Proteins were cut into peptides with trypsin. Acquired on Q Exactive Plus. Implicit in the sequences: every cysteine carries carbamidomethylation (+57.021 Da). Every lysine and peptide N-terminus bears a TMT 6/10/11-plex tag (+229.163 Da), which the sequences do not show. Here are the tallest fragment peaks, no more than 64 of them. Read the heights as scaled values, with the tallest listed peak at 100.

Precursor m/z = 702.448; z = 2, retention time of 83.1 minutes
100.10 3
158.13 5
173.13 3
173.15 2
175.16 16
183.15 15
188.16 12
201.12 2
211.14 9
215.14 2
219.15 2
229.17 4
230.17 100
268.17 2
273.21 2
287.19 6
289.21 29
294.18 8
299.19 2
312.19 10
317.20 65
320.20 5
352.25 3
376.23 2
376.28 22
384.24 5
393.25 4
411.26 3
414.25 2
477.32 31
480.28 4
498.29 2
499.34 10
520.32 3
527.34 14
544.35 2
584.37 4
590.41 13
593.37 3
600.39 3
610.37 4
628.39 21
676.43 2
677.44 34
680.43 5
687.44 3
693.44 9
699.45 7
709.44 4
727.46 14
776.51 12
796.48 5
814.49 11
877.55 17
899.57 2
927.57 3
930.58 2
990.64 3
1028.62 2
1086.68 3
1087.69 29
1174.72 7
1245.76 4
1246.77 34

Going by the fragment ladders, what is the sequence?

Precursor record: m/z 702.448 | charge 2+ | neutral mass 1402.881 Da.

y ions, from the C-terminus, starting at water plus a proton (19.018):
y1 376.28: +357.26 = K(+229.16)
y2 477.32: +101.04 = T
y3 590.41: +113.09 = L/I
y4 677.44: +87.03 = S
y5 776.51: +99.07 = V
y6 877.55: +101.04 = T
y7 990.64: +113.09 = L/I
y8 1087.69: +97.05 = P
Intact peptide (MH+) less the final y ion: 316.20 = S with the terminal +229.16

b ladder, starting at 1.007 for a proton, read from the N-terminus:
b1 317.20: +316.19 = S with the terminal +229.16
b2 414.25: +97.05 = P
b3 527.34: +113.09 = L/I
b4 628.39: +101.05 = T
b5 727.46: +99.07 = V
b6 814.49: +87.03 = S
b7 927.57: +113.08 = L/I
b8 1028.62: +101.05 = T
Subtract the last b ion from the whole peptide (MH+, less water): 357.26 = K(+229.16)

The assignment is SPITVSITK, and calculation gives its mass as 1402.880 Da. The mass differences alone cannot distinguish L from I.

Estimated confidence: secure, 99%
Interpreted peaks: [(230.17, "tag ion"), (317.20, "b(1)"), (677.44, "y(4)"), (477.32, "y(2)"), (1087.69, "y(8)"), (289.21, "a(1)"), (376.28, "y(1)"), (628.39, "b(4)"), (877.55, "y(6)"), (183.15, "internal PI-28"), (727.46, "b(5)"), (527.34, "b(3)"), (590.41, "y(3)"), (776.51, "y(5)"), (814.49, "b(6)"), (312.19, "internal PIT"), (499.34, "a(3)"), (211.14, "internal PI"), (693.44, "precursor-18^2"), (294.18, "internal PIT-18"), (796.48, "b(6)-18"), (709.44, "b(5)-18"), (610.37, "b(4)-18"), (411.26, "internal PITV"), (173.13, "internal TV-28"), (990.64, "y(7)"), (927.57, "b(7)"), (600.39, "a(4)"), (414.25, "b(2)"), (899.57, "a(7)"), (498.29, "internal PITVS"), (215.14, "internal IT"), (544.35, "y(8)^2"), (1028.62, "b(8)"), (201.12, "internal TV")]